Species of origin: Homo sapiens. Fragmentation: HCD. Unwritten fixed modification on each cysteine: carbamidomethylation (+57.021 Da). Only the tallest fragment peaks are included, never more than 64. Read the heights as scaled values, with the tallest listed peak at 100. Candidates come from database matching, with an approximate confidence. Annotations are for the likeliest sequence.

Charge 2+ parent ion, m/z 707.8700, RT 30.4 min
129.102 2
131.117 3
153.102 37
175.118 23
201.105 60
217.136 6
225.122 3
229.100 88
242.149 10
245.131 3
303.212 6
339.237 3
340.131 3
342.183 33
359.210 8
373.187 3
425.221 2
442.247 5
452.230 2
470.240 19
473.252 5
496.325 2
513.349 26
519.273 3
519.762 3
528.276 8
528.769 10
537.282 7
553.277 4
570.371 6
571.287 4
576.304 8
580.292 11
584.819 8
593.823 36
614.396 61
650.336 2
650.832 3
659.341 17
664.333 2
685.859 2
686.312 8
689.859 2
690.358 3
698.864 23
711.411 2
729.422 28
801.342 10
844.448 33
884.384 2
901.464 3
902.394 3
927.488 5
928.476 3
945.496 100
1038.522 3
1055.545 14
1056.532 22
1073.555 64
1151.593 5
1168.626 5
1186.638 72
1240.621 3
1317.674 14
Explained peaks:
- y1 +R, 175.118
- y2 +K, 303.212
- y4 +PI, 513.349
- y5 +T, 614.396
- y6 +D, 729.422
- y7 +D, 844.448
- y8 +T, 945.496
- y8++, 473.252
- y9 +Q, 1073.555
- y9++, 537.282
- y10 +L, 1186.638
- y10++, 593.823
- y11 +M, 1317.674
- y11++, 659.341
- b2 +PM, 229.100
- b3 +L, 342.183
- b4 +Q, 470.240
- b5 +T, 571.287
- b6 +D, 686.312
- b7 +D, 801.342
- b8 +T, 902.394
- b11 +PIK, 1240.621
- y4-NH3, 496.325
- y6-H2O, 711.411
- y8-H2O, 927.488
- y8-NH3, 928.476
- y9-H2O, 1055.545
- y9-NH3, 1056.532
- y9-H2O++, 528.276
- y9-NH3++, 528.769
- y10-H2O, 1168.626
- y10-H2O++, 584.819
- y11-H2O++, 650.336
- y11-NH3++, 650.832
- b4-H2O, 452.230
- b5-H2O, 553.277
- b8-H2O, 884.384
- a2, 201.105
- a4, 442.247
- parent-H2O++, 698.864
- ML-CO internal, 217.136
- LQ internal, 242.149
- ML internal, 245.131
- PIK internal, 339.237
- MLQ internal, 373.187
Rank 1: PMLQTDDTPIKR
Match confidence: 0.99
Alternatives: none in contention
Formula: C60H103N17O20S
Theoretical neutral mass: 1413.7286 Da
Precursor mass error: -2.2 ppm
Protein match: Ubiquitin carboxyl-terminal hydrolase MINDY-3 (MINDY3, Q9H8M7)
Location: 412-423
Neutral mass: 1413.725 Da
Order not shown by the fragments: P9-I10